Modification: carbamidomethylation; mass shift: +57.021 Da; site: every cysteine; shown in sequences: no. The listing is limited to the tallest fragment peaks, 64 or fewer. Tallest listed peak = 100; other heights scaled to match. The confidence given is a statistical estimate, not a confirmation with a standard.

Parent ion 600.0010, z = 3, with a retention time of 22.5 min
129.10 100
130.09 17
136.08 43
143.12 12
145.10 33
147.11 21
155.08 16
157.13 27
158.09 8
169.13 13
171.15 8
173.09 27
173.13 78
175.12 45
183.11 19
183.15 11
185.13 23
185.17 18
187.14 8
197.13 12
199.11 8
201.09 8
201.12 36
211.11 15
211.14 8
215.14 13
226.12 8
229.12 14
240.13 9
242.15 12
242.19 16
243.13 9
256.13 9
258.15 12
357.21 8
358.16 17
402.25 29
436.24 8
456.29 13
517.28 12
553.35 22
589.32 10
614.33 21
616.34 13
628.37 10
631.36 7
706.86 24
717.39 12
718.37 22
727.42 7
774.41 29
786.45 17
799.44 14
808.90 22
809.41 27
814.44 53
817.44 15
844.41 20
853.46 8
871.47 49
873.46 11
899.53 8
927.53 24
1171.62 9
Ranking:
1) SITLRNELPGTVDQVR (near certain)
PTMs: none
Molecular formula: C76H132N24O26
Theoretical neutral mass: 1796.9745 Da
Precursor error: +3.7 ppm
Cleavages seen: 10 of 15
Organism: Nitrospira moscoviensis
Annotated peaks:
y1 175.12
y3 402.25
y4 517.28
y5 616.34
y6 717.39
y7 774.41
y8 871.47
y8^2 436.24
y11^2 614.33
y14^2 799.44
b2 201.12
b7 814.44
b8 927.53
y1-NH3 158.09
y8-H2O 853.46
b2-H2O 183.11
b5-H2O 553.35
a2 173.13
a7 786.45
a8 899.53
int GTV-H2O 240.13
int PGT 256.13
int GTV 258.15

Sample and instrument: Organism of origin: Nitrospira moscoviensis. Recorded for this sample: strain: M-1; genome: NZ_CP011801.1; material: cells; medium: NOB mineral salts medium with nitrite; setting: membrane bioreactor, steady state; extract: membrane protein fraction (DDM solubilised). Proteolysis was carried out with trypsin. What were the spectra measured on? Q Exactive.